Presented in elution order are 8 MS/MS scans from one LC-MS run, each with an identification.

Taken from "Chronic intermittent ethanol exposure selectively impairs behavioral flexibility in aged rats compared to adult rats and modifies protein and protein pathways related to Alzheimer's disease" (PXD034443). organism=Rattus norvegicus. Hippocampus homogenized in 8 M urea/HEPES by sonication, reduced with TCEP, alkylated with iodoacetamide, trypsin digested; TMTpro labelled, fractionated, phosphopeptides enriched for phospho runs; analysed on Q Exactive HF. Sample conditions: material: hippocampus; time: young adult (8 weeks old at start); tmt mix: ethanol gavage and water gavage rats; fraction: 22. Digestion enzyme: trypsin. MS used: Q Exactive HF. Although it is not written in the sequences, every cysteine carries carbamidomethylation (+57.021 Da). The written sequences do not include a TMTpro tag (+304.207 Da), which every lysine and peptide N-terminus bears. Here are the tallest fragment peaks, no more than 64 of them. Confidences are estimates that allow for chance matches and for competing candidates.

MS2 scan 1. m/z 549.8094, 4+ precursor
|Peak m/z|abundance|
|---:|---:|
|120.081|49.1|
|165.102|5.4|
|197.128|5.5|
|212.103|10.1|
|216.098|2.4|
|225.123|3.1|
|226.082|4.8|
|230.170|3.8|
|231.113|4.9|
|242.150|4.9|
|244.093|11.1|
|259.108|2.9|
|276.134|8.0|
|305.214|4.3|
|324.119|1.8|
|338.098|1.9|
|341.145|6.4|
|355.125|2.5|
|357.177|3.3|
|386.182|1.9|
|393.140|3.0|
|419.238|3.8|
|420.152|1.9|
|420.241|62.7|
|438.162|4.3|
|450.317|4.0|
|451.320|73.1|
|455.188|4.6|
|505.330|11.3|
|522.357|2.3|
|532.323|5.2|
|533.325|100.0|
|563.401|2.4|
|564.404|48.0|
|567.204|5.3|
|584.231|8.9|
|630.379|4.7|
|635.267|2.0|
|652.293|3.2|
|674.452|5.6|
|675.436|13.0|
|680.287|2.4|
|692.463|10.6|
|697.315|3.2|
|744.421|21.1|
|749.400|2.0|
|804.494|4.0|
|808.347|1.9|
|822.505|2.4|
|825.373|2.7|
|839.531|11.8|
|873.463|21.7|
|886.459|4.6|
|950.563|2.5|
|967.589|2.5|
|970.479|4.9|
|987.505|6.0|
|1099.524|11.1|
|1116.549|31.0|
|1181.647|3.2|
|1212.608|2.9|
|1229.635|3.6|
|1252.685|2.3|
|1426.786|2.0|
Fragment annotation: {"451.320": "y1 +K", "564.404": "y2 +I", "692.463": "y3 +Q", "839.531": "y4 +F", "967.589": "y5 +Q", "420.241": "b1 +D", "533.325": "b2 +I", "630.379": "b3 +P", "744.421": "b4 +N", "873.463": "b5 +E", "987.505": "b6 +N", "1116.549": "b7 +E", "1229.635": "b8 +L", "674.452": "y3-H2O", "675.436": "y3-NH3", "822.505": "y4-NH3", "950.563": "y5-NH3", "532.323": "y6-NH3++", "970.479": "b6-NH3", "1099.524": "b7-NH3", "1212.608": "b8-NH3", "505.330": "a2", "212.103": "internal-PN", "216.098": "internal-NE-CO", "226.082": "internal-NE-H2O", "242.150": "internal-LQ", "244.093": "internal-NE", "276.134": "internal-QF", "341.145": "internal-PNE", "357.177": "internal-NEL", "455.188": "internal-PNEN", "584.231": "internal-PNENE", "697.315": "internal-PNENEL", "120.081": "immonium F", "305.214": "whole tag"}
ID: DIPNENELQFQIK
Probability: 99%
Species: Rattus norvegicus
Order not shown by the fragments: none

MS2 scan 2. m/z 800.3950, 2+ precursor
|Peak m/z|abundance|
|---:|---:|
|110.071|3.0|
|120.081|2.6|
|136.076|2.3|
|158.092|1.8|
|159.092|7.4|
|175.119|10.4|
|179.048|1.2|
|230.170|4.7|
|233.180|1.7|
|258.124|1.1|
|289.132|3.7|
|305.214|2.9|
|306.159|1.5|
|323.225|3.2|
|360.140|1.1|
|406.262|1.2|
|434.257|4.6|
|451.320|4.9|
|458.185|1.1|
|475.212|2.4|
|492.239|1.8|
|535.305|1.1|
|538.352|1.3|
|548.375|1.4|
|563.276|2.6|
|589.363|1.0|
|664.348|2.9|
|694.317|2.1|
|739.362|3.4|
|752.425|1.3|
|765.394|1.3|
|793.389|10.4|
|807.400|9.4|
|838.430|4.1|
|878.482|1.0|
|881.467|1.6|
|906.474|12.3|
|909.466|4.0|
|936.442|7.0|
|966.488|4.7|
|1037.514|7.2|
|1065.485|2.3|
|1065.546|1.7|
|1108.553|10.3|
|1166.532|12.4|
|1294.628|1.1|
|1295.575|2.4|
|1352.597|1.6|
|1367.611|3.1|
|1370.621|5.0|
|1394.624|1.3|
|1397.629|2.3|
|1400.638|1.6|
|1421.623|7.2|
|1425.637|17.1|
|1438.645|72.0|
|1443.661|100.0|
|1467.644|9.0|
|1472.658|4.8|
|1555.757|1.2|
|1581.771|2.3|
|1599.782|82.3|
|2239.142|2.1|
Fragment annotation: {"175.119": "y1 +R", "306.159": "y2 +M", "492.239": "y3 +W", "563.276": "y4 +A", "694.317": "y5 +M", "807.400": "y6 +L", "936.442": "y7 +E", "1065.485": "y8 +E", "1166.532": "y9 +T", "434.257": "b1 +E", "535.305": "b2 +T", "664.348": "b3 +E", "793.389": "b4 +E", "906.474": "b5 +L", "1037.514": "b6 +M", "1108.553": "b7 +A", "1294.628": "b8 +W", "158.092": "y1-NH3", "289.132": "y2-NH3", "475.212": "y3-NH3", "406.262": "a1", "765.394": "a4", "878.482": "a5", "1599.782": "parent", "360.140": "internal-TEE", "159.092": "immonium W", "305.214": "whole tag"}
ID: ETEELMAWMR
Probability: 99%
Species: Rattus norvegicus
Order not shown by the fragments: none

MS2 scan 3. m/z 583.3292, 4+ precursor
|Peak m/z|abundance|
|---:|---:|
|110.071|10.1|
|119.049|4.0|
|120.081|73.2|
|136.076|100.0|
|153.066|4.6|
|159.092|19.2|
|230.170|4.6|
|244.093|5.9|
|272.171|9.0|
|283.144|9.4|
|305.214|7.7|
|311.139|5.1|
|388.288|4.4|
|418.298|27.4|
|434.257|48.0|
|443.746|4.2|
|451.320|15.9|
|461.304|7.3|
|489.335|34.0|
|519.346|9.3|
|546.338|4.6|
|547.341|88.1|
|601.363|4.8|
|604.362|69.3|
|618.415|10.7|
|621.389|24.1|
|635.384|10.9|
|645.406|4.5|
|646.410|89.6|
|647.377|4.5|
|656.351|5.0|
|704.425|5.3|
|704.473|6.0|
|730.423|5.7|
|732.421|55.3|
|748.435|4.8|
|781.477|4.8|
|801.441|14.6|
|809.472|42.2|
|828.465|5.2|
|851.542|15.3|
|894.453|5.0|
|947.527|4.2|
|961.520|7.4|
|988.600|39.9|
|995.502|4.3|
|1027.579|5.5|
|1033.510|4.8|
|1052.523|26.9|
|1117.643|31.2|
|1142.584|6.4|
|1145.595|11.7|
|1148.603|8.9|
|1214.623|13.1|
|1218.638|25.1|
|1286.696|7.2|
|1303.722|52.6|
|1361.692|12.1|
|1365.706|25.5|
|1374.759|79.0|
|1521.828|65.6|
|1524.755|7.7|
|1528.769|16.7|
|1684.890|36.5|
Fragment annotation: {"272.171": "y2 +PR", "704.473": "y3 +K", "851.542": "y4 +F", "988.600": "y5 +H", "1117.643": "y6 +E", "1303.722": "y7 +W", "1374.759": "y8 +A", "1521.828": "y9 +F", "1684.890": "y10 +Y", "434.257": "b1 +E", "547.341": "b2 +L", "646.410": "b3 +V", "809.472": "b4 +Y", "1027.579": "b6 +FA", "1286.696": "y7-NH3", "519.346": "a2", "618.415": "a3", "781.477": "a4", "283.144": "internal-YF-CO", "311.139": "internal-YF", "110.071": "immonium H", "120.081": "immonium F", "136.076": "immonium Y", "159.092": "immonium W", "305.214": "whole tag"}
ID: ELVYFAWEHFKPR
Probability: 99%
Species: Rattus norvegicus
Order not shown by the fragments: P12-R13

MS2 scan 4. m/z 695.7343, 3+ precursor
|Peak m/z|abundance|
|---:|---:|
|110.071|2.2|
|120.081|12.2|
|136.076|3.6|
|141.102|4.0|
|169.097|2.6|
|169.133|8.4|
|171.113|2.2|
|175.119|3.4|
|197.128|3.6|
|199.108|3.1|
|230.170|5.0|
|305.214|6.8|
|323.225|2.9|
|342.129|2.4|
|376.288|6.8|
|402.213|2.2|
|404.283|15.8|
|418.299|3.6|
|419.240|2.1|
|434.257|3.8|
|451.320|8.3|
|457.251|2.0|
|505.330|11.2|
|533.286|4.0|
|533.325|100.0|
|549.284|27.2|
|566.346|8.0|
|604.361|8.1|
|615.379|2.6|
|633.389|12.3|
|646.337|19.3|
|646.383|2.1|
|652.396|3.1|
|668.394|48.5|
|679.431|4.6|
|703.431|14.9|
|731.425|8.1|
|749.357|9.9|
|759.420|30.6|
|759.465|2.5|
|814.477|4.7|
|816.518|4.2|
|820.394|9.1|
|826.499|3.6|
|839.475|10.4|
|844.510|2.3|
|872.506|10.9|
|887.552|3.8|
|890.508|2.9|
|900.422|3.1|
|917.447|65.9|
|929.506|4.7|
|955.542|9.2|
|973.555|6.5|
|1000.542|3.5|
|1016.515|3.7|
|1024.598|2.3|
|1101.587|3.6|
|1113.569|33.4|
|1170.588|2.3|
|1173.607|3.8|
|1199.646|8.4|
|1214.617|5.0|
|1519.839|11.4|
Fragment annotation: {"175.119": "y1 +R", "615.379": "y5", "814.477": "y8 +GAA", "929.506": "y9 +D", "1000.542": "y10 +A", "1101.587": "y11 +T", "404.283": "b1 +V", "604.361": "b3 +AE", "703.431": "b4 +V", "816.518": "b5 +I", "887.552": "b6 +A", "376.288": "a1", "305.214": "whole tag"}
ID: VAEVIAPTADGAAVELVR
Probability: 90%
Species: Rattus norvegicus
Order not shown by the fragments: A2-E3, G11-A13, V14-V17

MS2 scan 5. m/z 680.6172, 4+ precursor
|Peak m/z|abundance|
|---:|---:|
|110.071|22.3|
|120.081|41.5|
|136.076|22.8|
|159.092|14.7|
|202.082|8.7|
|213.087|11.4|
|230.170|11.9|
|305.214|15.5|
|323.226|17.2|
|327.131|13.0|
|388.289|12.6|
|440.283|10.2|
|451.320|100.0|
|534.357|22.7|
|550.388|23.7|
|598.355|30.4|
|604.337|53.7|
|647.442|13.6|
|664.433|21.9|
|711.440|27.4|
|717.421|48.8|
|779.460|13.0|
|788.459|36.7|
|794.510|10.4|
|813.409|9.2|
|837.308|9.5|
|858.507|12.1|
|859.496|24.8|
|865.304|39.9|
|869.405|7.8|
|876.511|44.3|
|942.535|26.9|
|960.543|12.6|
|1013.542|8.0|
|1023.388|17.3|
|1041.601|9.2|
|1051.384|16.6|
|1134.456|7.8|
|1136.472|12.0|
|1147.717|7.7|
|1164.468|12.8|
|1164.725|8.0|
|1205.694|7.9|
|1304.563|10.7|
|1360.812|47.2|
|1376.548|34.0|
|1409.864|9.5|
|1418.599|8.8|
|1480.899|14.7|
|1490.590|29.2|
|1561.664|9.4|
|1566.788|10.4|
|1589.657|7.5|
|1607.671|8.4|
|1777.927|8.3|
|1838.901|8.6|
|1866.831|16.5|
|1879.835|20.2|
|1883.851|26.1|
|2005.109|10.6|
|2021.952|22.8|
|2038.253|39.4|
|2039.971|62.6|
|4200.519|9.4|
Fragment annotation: {"451.320": "y1 +K", "598.355": "y2 +M(+15.99)", "711.440": "y3 +L", "858.507": "y4 +F", "604.337": "b3 +NGQ", "717.421": "b4 +L", "788.459": "b5 +A", "859.496": "b6 +A", "960.543": "b7 +T", "534.357": "y2-CH4SO", "647.442": "y3-CH4SO", "794.510": "y4-CH4SO", "942.535": "b7-H2O", "1041.601": "b8-H2O", "120.081": "immonium F", "305.214": "whole tag"}
ID: NGQLAATVETAGDSELFLM(+15.99)K
Probability: 90%
Order not shown by the fragments: N1-Q3, V8-L16

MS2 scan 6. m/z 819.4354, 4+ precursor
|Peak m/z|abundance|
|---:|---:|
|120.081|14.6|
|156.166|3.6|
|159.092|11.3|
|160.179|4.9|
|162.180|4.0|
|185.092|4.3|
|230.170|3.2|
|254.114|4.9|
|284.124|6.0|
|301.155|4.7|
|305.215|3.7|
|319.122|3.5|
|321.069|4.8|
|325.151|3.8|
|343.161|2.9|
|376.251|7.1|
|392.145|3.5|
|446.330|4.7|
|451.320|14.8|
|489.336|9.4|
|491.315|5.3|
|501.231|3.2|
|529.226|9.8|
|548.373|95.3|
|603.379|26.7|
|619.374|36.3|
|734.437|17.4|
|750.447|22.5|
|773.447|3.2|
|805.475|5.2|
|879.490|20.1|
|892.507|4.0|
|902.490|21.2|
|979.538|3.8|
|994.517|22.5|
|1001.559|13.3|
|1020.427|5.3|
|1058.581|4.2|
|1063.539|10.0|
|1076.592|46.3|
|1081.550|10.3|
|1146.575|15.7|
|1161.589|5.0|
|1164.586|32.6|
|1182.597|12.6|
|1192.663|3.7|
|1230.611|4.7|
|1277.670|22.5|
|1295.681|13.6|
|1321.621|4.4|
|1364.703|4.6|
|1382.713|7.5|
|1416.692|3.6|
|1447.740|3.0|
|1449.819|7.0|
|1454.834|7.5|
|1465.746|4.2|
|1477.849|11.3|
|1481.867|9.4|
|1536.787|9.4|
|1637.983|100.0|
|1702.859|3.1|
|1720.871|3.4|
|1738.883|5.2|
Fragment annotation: {"451.320": "y1 +K", "548.373": "y2 +P", "734.437": "y4 +GE", "805.475": "y5 +A", "892.507": "y6 +S", "979.538": "y7 +S", "1076.592": "y8 +P", "376.251": "b1 +A", "489.336": "b2 +I", "603.379": "b3 +N", "750.447": "b4 +F", "879.490": "b5 +E", "994.517": "b6 +D", "1081.550": "b7 +S", "1182.597": "b8 +T", "1295.681": "b9 +L", "1382.713": "b10 +S", "1058.581": "y8-H2O", "1063.539": "b7-H2O", "1164.586": "b8-H2O", "1277.670": "b9-H2O", "1364.703": "b10-H2O", "1465.746": "b11-H2O", "1536.787": "b12-H2O", "1738.883": "b14-H2O", "185.092": "internal-PS", "284.124": "internal-GEP", "343.161": "internal-PSSA", "392.145": "internal-FED", "529.226": "internal-PSSAGE", "120.081": "immonium F", "305.215": "whole tag"}
ID: AINFEDSTLSTATTLESIPSSAGEPK
Probability: 99%
Species: Rattus norvegicus
Order not shown by the fragments: T11-I18, G23-E24

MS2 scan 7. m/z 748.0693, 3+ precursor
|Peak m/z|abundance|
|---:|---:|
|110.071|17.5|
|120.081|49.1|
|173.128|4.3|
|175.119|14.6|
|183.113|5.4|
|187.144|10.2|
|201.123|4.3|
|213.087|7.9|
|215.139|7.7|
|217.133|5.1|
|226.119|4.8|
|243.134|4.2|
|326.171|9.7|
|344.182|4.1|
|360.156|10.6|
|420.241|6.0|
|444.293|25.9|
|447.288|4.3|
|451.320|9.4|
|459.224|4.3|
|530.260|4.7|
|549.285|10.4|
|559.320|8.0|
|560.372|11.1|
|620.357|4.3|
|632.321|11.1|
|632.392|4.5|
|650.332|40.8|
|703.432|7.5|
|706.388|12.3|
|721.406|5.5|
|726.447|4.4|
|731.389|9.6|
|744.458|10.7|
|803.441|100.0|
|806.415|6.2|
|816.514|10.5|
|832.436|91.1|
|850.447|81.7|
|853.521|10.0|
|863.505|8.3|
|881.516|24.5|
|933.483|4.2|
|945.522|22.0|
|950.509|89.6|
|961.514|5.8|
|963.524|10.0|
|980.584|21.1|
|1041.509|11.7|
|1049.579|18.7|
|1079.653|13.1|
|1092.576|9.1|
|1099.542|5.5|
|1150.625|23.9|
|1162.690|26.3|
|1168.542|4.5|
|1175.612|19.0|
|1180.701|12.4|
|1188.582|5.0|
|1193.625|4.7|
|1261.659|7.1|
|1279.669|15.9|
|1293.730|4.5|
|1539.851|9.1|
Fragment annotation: {"175.119": "y1 +R", "444.293": "y4 +VAV", "559.320": "y5 +D", "706.388": "y6 +F", "803.441": "y7 +P", "950.509": "y8 +F", "1049.579": "y9 +V", "1150.625": "y10 +T", "1279.669": "y11 +E", "420.241": "b1 +D", "549.285": "b2 +E", "650.332": "b3 +T", "850.447": "b5 +VT", "963.524": "b6 +I", "1092.576": "b7 +E", "1193.625": "b8 +T", "933.483": "y8-NH3", "1261.659": "y11-H2O", "632.321": "b3-H2O", "731.389": "b4-H2O", "832.436": "b5-H2O", "945.522": "b6-H2O", "1175.612": "b8-H2O", "173.128": "internal-TV-CO", "183.113": "internal-TV-H2O", "187.144": "internal-TI-CO", "201.123": "internal-TV", "215.139": "internal-TI", "243.134": "internal-IE", "326.171": "internal-TIE-H2O", "344.182": "internal-TIE", "360.156": "internal-PFD", "459.224": "internal-PFDV", "530.260": "internal-PFDVA", "120.081": "immonium F"}
ID: DETVTIETVFPFDVAVR
Probability: 99%
Species: Rattus norvegicus
Order not shown by the fragments: V4-T5, V14-V16

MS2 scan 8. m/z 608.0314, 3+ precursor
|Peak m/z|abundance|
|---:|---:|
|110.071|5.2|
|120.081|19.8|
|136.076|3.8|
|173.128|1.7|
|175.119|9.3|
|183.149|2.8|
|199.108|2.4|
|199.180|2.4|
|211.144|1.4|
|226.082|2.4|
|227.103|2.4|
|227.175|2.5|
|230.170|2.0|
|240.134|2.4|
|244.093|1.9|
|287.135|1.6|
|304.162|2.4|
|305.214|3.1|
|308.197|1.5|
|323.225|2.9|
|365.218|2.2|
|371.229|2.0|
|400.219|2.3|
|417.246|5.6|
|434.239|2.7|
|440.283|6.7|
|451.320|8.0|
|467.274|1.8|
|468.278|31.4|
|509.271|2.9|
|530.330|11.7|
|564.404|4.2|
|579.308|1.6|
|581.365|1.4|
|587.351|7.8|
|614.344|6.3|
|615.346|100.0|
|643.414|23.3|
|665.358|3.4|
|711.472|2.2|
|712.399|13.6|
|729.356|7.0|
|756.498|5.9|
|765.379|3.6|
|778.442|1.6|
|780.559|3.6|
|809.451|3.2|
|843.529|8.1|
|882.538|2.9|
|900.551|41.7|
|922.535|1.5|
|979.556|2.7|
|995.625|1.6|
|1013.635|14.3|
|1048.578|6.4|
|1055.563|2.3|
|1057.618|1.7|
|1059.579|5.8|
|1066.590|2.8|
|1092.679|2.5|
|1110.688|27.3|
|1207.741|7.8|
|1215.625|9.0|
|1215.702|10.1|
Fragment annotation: {"175.119": "y1 +R", "304.162": "y2 +E", "417.246": "y3 +L", "530.330": "y4 +I", "643.414": "y5 +L", "756.498": "y6 +I", "843.529": "y7 +S", "900.551": "y8 +G", "1013.635": "y9 +L", "1110.688": "y10 +P", "1207.741": "y11 +P", "468.278": "b1 +Y", "615.346": "b2 +F", "712.399": "b3 +P", "809.451": "b4 +P", "922.535": "b5 +L", "979.556": "b6 +G", "1066.590": "b7 +S", "287.135": "y2-NH3", "400.219": "y3-NH3", "882.538": "y8-H2O", "995.625": "y9-H2O", "1092.679": "y10-H2O", "1048.578": "b7-H2O", "440.283": "a1", "587.351": "a2", "183.149": "internal-PL-CO", "199.180": "internal-IL-CO", "211.144": "internal-PL", "227.175": "internal-IL", "308.197": "internal-PPL", "365.218": "internal-PPLG", "371.229": "internal-LGSI", "581.365": "internal-PLGSIL", "120.081": "immonium F", "136.076": "immonium Y", "305.214": "whole tag"}
ID: YFPPLGSILILER
Probability: 99%
Species: Rattus norvegicus
Order not shown by the fragments: none